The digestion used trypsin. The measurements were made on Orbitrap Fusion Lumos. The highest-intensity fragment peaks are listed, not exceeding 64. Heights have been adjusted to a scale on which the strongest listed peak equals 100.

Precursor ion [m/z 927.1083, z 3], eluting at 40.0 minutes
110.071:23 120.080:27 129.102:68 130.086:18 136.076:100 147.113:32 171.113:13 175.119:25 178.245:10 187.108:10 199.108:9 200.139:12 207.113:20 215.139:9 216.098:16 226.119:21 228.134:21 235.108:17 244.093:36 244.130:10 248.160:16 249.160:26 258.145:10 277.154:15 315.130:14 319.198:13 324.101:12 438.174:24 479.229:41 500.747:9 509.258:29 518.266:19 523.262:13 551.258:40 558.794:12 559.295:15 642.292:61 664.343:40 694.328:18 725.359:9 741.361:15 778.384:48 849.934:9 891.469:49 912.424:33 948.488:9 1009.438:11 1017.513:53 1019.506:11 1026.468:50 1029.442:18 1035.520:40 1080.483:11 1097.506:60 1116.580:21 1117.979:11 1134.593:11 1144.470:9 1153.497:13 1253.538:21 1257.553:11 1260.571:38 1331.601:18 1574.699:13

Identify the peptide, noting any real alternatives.
NEGHIINIGSVAGDAAYANGNVYC(cam)ATK
Est. probability: 99%

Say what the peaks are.
110.071,Imm-H
129.102,y1-H2O
130.086,y1-NH3
136.076,Imm-Y
147.113,y1
171.113,internal IG
187.108,internal SV
200.139,internal IN-CO
207.113,internal AY-CO
216.098,a2
226.119,internal GSV-H2O
228.134,internal IN
235.108,internal AY
244.093,b2
244.130,internal GSV
248.160,y2
258.145,internal IGS
315.130,internal AGDA
319.198,y3
324.101,internal YC(cam)
438.174,b4
479.229,y4
509.258,b10-H2O++
518.266,b10++
523.262,a5
551.258,b5
558.794,b11-H2O++
559.295,b11-H2O++ iso1
642.292,y5
664.343,b6
741.361,y6
778.384,b7
891.469,b8
912.424,y8
948.488,b9
1009.438,y9-NH3
1017.513,b10-H2O
1026.468,y9
1035.520,b10
1080.483,y10-NH3
1097.506,y10
1116.580,b11-H2O
1134.593,b11
1260.571,y11
1331.601,y12
1574.699,y15
Apparently also in the isolation window: IYAEAGWNRYEGDLDGYDQGYGNR/3 at m/z 928.07, with y1 175.119, b2 277.154, y6 694.328, y9 1029.442, y10 1144.470, y11 1257.553